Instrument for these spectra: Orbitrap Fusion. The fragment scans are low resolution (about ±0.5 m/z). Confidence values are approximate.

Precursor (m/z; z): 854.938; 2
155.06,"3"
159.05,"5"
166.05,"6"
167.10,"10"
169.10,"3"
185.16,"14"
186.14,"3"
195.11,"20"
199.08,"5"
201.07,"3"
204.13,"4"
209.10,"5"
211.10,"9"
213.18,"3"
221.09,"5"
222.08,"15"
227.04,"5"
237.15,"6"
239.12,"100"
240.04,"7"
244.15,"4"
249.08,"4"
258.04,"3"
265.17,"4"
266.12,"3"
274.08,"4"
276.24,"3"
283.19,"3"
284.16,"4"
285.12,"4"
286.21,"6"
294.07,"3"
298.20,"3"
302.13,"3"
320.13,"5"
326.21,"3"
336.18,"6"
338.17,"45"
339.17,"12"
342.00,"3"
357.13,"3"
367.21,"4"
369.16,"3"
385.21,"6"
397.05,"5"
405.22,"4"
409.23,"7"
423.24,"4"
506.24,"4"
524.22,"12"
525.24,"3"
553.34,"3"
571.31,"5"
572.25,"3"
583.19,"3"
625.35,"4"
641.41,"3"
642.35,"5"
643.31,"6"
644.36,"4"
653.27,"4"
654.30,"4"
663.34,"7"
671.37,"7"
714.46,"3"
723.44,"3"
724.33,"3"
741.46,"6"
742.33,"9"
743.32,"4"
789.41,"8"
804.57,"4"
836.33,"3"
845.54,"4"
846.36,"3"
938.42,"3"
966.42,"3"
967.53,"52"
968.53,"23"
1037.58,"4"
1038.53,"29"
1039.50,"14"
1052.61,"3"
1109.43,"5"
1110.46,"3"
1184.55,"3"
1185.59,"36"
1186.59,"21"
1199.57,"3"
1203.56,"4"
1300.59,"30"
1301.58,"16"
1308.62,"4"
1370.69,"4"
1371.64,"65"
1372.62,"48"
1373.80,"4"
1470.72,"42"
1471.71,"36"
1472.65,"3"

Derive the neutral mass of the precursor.
1707.861 Da, found by subtracting 1.00728 from the m/z and multiplying the difference by 2.

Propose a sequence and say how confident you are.
THVADFAPEVAWVTR(+10)
Confidence: near certain

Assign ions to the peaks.
159.05 imm W; 167.10 y1-H2O; 185.16 y1; 211.10 a2; 221.09 b2-H2O; 222.08 b2-NH3; 239.12 b2; 286.21 y2; 320.13 b3-H2O; 338.17 b3; 367.21 y3-H2O; 385.21 y3; 409.23 b4; 506.24 b5-H2O; 524.22 b5; 525.24 b5+i; 553.34 y4-H2O; 571.31 y4; 625.35 y5-NH3; 642.35 y5; 643.31 a6; 653.27 b6-H2O; 671.37 b6; 723.44 y6-H2O; 741.46 y6; 742.33 b7; 743.32 b7+i; 967.53 y8; 1038.53 y9; 1039.50 y9+i; 1185.59 y10; 1186.59 y10+i; 1300.59 y11; 1301.58 y11+i; 1371.64 y12; 1372.62 y12+i; 1470.72 y13; 1471.71 y13+i

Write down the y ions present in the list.
y1, y2, y3, y4, y5, y6, y8, y9, y10, y11, y12 and y13.